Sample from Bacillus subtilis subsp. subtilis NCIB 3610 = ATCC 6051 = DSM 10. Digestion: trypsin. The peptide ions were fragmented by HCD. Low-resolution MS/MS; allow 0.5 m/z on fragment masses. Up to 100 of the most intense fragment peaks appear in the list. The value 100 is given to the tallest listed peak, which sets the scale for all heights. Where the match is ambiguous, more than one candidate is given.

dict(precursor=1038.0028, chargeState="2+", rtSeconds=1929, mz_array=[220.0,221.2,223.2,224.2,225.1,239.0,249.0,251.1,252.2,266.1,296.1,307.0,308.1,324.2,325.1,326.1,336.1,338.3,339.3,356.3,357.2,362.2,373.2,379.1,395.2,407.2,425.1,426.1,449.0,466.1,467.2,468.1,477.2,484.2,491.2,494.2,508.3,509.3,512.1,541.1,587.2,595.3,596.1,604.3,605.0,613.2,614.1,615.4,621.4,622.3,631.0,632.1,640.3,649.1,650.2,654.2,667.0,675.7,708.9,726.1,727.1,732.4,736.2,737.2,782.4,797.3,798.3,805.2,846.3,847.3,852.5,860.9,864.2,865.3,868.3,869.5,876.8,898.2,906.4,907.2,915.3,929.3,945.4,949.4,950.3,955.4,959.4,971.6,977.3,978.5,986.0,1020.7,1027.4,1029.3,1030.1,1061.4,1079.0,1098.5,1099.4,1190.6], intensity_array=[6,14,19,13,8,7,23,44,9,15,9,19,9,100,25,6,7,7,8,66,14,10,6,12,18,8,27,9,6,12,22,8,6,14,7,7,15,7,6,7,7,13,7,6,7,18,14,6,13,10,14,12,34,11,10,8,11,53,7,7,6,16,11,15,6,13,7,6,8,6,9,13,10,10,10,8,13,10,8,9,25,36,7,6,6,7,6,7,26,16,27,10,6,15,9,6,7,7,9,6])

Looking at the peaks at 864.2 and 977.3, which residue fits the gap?
That is a gap of 113.1, so it matches leucine or isoleucine (L/I) (residue mass 113.1).

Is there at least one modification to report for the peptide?
No, nothing to report.

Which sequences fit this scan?
WHTSHSQITEAAIEQHLS
Probability: 99%

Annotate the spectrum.
b(2): 324.2
y(3): 356.3
b(12)(2+): 675.7
b(16)(2+): 929.3
b(11)(2+): 640.3
b(3): 425.1
b(8): 977.3
y(4)-17: 467.2
y(5): 613.2
b(8) M+1: 978.5
p-18(2+): 1029.3
y(4): 484.2
y(3) M+1: 357.2
y(7): 797.3
y(4)-18: 466.1
b(6): 736.2
b(5): 649.1
b(7): 864.2
y(8): 868.3
b(3) M+1: 426.1
a(2): 296.1
b(3)-18: 407.2
y(4)-17 M+1: 468.1
b(7)-18: 846.3
b(4)-18: 494.2
y(6): 726.1
y(7) M+1: 798.3
y(10): 1098.5
b(4): 512.1
b(10)-17: 1190.6
b(9)-17: 1061.4
a(8): 949.4
y(14)(2+): 782.4
b(8)-18: 959.4

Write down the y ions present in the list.
y3, y4, y5, y6, y7, y8, y10 and y14.